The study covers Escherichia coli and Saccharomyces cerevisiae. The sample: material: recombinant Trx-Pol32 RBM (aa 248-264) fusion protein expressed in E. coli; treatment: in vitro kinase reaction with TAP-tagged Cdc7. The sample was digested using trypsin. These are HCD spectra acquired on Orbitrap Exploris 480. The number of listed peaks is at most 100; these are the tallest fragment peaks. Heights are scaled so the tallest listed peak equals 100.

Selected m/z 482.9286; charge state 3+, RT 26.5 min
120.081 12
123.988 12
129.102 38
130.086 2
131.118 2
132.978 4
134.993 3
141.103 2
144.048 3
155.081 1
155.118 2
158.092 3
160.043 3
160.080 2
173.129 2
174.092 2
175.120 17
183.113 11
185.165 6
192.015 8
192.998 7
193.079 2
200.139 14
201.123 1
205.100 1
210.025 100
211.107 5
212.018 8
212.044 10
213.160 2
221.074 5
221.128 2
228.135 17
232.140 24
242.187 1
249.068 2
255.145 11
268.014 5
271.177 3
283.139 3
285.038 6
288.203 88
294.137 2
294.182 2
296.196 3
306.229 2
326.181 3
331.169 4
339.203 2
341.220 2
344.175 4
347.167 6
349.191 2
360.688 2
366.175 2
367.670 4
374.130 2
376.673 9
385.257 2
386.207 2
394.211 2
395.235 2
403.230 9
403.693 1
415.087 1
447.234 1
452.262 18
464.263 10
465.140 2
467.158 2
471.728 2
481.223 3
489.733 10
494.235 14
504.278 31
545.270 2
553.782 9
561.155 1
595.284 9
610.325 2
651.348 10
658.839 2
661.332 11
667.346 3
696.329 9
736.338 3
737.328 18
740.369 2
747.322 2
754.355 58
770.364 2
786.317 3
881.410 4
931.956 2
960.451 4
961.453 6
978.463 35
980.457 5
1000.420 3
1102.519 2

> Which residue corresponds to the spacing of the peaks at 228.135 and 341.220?
Gap: 113.085 | Match: leucine or isoleucine (L/I) | Residue mass: 113.084

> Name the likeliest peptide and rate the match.
1. LNIKPGQTTFDGR	very high

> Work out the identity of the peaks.
F immonium	120.081
y1-NH3	158.092
y1	175.120
a2	200.139
b2-NH3	211.107
b2	228.135
y2	232.140
int. PGQ	283.139
b3	341.220
y3	347.167
y7-H2O++	403.693
y9-NH3++	481.223
y9++	489.733
y4	494.235
y10-NH3++	545.270
y10++	553.782
y5	595.284
y11++	610.325
y12-NH3++	658.839
y12++	667.346
y6	696.329
y8	881.410
y9-H2O	960.451
y9	978.463